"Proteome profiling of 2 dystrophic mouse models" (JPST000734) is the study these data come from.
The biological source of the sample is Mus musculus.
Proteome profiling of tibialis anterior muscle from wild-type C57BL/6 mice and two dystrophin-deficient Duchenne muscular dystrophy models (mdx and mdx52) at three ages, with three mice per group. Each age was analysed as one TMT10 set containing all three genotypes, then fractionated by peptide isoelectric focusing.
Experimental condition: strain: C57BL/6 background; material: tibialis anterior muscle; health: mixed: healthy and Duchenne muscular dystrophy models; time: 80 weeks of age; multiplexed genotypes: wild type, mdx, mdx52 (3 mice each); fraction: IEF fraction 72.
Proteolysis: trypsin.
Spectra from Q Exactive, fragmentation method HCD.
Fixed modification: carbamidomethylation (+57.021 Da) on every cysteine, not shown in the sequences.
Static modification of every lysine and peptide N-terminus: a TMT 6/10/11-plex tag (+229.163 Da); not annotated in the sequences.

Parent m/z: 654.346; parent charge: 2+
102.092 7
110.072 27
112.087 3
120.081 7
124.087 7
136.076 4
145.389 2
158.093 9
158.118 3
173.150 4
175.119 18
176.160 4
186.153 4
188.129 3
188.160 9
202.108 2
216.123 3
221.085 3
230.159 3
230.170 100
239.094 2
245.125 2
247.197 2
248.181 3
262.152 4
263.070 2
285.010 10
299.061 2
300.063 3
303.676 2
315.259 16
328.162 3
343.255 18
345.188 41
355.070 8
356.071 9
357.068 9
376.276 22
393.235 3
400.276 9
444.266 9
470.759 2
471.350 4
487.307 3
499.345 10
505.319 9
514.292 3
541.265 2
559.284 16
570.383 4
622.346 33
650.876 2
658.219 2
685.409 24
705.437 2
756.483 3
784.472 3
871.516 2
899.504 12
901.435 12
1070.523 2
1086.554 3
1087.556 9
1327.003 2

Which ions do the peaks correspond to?
175.119 y_1, 262.152 y_2, 343.255 b_1, 400.276 b_2, 499.345 b_3, 570.383 b_4, 685.409 b_5, 784.472 b_6, 899.504 b_7, 158.093 y_1-17, 245.125 y_2-17, 345.188 y_3-64, 559.284 y_5-64, 901.435 y_9-64, 315.259 a_1, 471.350 a_3, 756.483 a_6, 871.516 a_7, 622.346 prec-64^2+, 112.087 imm. R-17, 230.170 tag ion

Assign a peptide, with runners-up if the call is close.
IGVADVDM(ox)SR, 0.99

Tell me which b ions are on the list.
b1, b2, b3, b4, b5, b6 and b7.

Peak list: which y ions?
y1 and y2.

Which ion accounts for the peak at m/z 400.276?
m/z 400.276 is labelled b_2, which refers to the first 2 residues (IG), charge 1+.